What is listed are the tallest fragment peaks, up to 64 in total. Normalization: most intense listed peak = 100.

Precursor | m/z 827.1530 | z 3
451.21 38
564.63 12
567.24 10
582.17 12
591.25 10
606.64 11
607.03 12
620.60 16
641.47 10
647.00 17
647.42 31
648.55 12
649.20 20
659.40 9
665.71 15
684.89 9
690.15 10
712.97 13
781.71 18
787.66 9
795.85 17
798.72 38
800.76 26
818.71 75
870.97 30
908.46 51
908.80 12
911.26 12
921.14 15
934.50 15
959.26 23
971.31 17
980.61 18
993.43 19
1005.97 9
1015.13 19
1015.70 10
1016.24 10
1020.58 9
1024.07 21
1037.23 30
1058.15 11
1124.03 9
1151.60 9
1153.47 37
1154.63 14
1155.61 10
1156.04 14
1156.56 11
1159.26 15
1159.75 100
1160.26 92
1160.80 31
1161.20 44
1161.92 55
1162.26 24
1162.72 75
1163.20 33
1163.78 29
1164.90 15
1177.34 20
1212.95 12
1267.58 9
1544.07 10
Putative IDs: {"[TMTpro]-ESC[Carbamidomethyl]NLFVLK[TMTpro]DTLK[TMTpro]": "confident, 99%"}
Mods: a TMTpro tag on the N-terminus, carbamidomethylation on C3, a TMTpro tag on K9 and a TMTpro tag on K13
Molecular formula: C93[13C]21H190N20[15N]6O31S
Calculated mass: 2478.4338 Da
Precursor mass error: +1.4 ppm
Bond coverage: 6 of 12
Order taken from the database: S2-L5, V7-L8, K9-T11
Ion assignments: 451.21 y1, 564.63 y2, 607.03 y5²⁺, 712.97 y7²⁺, 908.46 b5, 1024.07 y12²⁺, 1212.95 y5, 1267.58 b8

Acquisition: Species of origin: Macaca mulatta. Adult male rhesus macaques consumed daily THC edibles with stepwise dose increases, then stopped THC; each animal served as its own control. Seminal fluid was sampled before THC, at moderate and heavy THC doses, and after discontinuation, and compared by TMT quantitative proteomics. Recorded for this sample: run type: fraction series; material: seminal fluid; mixed conditions: pre-THC, moderate THC, heavy THC and post-discontinuation samples plus pooled reference. Protease for the digest: trypsin. Instrument of acquisition: Orbitrap Fusion. Fragment tolerance: 0.5 m/z.